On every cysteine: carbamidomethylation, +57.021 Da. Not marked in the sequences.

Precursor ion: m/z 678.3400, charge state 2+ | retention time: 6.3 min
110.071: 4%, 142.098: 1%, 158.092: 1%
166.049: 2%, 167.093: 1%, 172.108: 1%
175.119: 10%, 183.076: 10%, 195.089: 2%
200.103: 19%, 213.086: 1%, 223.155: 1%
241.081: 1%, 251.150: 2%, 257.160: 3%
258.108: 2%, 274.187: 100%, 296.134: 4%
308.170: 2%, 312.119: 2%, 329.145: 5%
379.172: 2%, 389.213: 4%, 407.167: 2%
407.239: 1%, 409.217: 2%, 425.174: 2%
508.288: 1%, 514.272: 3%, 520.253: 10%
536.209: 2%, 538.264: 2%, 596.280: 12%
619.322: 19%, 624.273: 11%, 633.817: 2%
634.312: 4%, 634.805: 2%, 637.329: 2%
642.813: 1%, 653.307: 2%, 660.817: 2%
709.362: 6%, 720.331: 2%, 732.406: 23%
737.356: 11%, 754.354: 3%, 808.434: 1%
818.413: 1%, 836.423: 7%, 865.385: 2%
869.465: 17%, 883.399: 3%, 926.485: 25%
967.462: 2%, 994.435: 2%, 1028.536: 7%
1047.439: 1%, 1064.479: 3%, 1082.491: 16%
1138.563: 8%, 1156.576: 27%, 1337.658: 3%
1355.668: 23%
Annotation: imm H (110.071) | y1-17 (158.092) | internal GH-28 (167.093) | a2 (172.108) | y1 (175.119) | b2-17 (183.076) | internal GH (195.089) | b2 (200.103) | internal HL-28 (223.155) | internal HL (251.150) | y2-17 (257.160) | internal QE (258.108) | y2 (274.187) | internal TGH (296.134) | internal GHL (308.170) | b3-17 (312.119) | b3 (329.145) | y3 (389.213) | internal GHLV (407.239) | internal TGHL (409.217) | internal ETGH (425.174) | y9^2 (514.272) | y4 (520.253) | a6 (596.280) | y5 (619.322) | b6 (624.273) | y11-18^2 (633.817) | y11-17^2 (634.312) | a7 (709.362) | b7-17 (720.331) | y6 (732.406) | b7 (737.356) | a8 (808.434) | b8-18 (818.413) | b8 (836.423) | y7 (869.465) | y8 (926.485) | b9 (967.462) | b10-18 (1064.479) | b10 (1082.491) | y10-18 (1138.563) | y10 (1156.576) | precursor (1355.668)
Candidate: AQETGHLVMDVR - almost certain, 99%
Molecular formula: C56H94N18O19S; Intensity explained: 90%; Bond coverage: 10 of 11; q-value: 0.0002

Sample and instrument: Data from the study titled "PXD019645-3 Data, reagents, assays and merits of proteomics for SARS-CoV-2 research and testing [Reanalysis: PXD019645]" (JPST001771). Experimental condition: material: cells. Digestion enzyme: trypsin. Instrument | Orbitrap Fusion Lumos.